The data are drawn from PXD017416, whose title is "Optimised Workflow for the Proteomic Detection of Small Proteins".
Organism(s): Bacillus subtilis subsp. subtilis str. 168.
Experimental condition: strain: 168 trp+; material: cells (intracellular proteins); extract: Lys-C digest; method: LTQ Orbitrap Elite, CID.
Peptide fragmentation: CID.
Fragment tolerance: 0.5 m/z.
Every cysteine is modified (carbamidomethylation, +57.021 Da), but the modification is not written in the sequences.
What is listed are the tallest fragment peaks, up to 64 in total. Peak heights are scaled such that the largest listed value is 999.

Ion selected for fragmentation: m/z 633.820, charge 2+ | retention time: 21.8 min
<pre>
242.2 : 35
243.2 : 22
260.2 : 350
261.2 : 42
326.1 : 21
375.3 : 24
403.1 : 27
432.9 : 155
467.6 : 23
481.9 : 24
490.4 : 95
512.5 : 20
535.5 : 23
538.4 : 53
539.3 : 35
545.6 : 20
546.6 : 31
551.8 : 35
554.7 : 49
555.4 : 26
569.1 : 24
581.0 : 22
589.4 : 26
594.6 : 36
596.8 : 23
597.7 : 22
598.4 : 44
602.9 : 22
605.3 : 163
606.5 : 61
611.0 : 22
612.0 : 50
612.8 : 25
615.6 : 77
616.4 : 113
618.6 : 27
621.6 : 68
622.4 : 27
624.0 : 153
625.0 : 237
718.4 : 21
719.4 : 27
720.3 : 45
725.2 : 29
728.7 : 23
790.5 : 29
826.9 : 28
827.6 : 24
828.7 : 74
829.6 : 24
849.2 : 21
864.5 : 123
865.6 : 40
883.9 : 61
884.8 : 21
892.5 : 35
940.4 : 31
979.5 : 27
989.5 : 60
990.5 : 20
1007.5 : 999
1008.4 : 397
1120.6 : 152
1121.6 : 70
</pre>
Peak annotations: y2 (260.2) | y3 (375.3) | y4 (538.4) | y7 (864.5) | y7(2+) (432.9) | y8 (979.5) | y8(2+) (490.4) | y10(2+) (605.3) | b4 (403.1) | b6 (616.4) | b8 (892.5) | b9 (1007.5) | b10 (1120.6) | y2-H2O (242.2) | y6-NH3 (790.5) | b6-H2O (598.4) | b9-H2O (989.5) | parent-H2O(2+) (625.0) | y7 isotope (865.6) | b9 isotope (1008.4) | b10 isotope (1121.6)
Proposed sequence: GTEN[Deamidated]GRIYDIK
ID confidence: very strong
Mods: deamidation on N4 | Chemical formula: C54H87N15O20 | Intensity explained: 68% | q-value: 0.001 | Taxon: Bacillus subtilis | Precursor neutral mass: 1265.625 Da